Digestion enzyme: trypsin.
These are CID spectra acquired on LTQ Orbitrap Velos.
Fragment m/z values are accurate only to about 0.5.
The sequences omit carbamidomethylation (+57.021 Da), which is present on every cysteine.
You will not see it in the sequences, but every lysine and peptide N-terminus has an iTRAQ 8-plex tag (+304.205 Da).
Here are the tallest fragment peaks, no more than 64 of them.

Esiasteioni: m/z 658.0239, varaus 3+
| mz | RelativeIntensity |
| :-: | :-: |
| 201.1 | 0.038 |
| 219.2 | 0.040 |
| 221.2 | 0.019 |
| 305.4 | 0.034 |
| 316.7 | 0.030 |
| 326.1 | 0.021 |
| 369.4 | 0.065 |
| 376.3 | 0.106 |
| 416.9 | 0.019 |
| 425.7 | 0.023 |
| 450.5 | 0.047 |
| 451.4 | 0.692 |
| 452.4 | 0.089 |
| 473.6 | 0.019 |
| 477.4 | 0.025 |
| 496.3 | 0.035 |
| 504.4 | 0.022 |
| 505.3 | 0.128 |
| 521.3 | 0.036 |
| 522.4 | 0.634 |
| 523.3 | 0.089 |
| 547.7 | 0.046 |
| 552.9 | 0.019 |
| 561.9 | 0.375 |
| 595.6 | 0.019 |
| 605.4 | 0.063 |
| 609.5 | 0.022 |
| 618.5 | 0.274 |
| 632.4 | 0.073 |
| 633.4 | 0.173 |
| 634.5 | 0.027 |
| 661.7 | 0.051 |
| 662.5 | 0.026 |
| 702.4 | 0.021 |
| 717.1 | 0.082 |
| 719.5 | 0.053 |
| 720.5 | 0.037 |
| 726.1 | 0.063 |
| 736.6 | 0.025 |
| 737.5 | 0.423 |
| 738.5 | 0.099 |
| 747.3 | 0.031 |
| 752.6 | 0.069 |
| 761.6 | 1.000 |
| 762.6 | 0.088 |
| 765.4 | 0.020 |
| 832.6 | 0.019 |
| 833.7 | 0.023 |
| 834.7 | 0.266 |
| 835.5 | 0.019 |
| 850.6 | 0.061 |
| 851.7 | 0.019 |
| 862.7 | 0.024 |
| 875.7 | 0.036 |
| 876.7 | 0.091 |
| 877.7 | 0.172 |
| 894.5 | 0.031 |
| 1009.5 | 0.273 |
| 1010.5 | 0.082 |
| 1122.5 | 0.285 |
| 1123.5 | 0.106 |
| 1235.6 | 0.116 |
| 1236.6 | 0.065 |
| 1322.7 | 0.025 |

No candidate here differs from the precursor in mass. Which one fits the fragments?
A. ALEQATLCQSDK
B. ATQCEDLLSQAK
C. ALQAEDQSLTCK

Candidate B, ATQCEDLLSQAK.

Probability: 0.99
What each peak is: 369.4 [y4++], 376.3 [b1], 425.7 [y5++], 451.4 [y1], 452.4 [y1 iso1], 477.4 [b2], 496.3 [b6-H2O++], 504.4 [y2-H2O], 505.3 [b6++ or y2-NH3], 522.4 [y2], 523.3 [y2 iso1], 561.9 [b7++], 605.4 [b3], 609.5 [b8-H2O++], 618.5 [b8++], 632.4 [y3-H2O], 633.4 [y3-NH3], 634.5 [y3-NH3 iso1], 717.1 [b10-H2O++], 719.5 [y4-H2O], 726.1 [b10++], 737.5 [y4], 738.5 [y4 iso1], 747.3 [b4-H2O], 752.6 [b11-H2O++], 761.6 [b11++], 765.4 [b4], 850.6 [y5], 851.7 [y5 iso1], 894.5 [b5], 1009.5 [b6], 1010.5 [b6 iso1], 1122.5 [b7], 1123.5 [b7 iso1], 1235.6 [b8], 1236.6 [b8 iso1], 1322.7 [b9]